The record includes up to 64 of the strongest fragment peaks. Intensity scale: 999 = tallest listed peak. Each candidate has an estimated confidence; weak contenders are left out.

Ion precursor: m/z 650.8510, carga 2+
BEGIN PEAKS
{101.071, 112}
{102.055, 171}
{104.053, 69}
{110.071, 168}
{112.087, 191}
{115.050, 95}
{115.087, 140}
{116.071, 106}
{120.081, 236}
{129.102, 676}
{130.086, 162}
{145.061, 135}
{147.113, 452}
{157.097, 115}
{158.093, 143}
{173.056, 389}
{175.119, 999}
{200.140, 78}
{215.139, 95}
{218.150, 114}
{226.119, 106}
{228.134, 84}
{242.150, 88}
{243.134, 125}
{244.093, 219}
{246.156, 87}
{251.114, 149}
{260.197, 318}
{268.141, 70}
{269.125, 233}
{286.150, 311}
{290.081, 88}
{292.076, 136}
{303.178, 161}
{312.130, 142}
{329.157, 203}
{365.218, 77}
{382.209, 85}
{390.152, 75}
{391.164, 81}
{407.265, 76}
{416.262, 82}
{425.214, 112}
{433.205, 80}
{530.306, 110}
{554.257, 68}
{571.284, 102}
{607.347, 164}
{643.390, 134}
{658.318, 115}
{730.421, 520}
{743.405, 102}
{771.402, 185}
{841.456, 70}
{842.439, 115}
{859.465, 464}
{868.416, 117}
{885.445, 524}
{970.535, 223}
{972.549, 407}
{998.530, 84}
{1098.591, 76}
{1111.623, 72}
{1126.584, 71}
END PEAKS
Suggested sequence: (carb)-ERLESLNIQR, 99%
PTMs: carbamylation on the N-terminus | Share of listed intensity explained: 62% | Cleavages seen: 9 of 9 | From protein: Eukaryotic translation initiation factor 3 subunit A (EIF3A, Q14152) | Stretches of unproven order: none
Ion assignments: {"101.07": "immonium Q", "102.06": "immonium E", "112.09": "immonium R-NH3", "145.06": "a1", "158.09": "y1-NH3", "173.06": "b1", "175.12": "y1", "200.14": "int(LN-CO)", "215.14": "int(LE-CO)", "228.13": "int(LN)", "242.15": "int(IQ)", "243.13": "int(LE)", "286.15": "y2-NH3", "303.18": "y2", "312.13": "b2-NH3", "329.16": "b2", "416.26": "y3", "425.21": "b3-NH3", "530.31": "y4", "554.26": "b4-NH3", "571.28": "b4", "643.39": "y5", "658.32": "b5", "730.42": "y6", "743.41": "a6", "771.40": "b6", "841.46": "y7-H2O", "842.44": "y7-NH3", "859.47": "y7", "868.42": "b7-NH3", "885.45": "b7", "970.54": "a8", "972.55": "y8", "998.53": "b8", "1098.59": "a9", "1111.62": "y9-NH3", "1126.58": "b9"}

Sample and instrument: Species sampled: Homo sapiens. Sample details: clinical group: histologically normal; time: adult; material: monocytes; extract: basic reversed-phase peptide fractionation; method: basic reversed-phase fractionation, LTQ Orbitrap Velos; fraction: 18. Digested with trypsin. The data were collected using HCD fragmentation.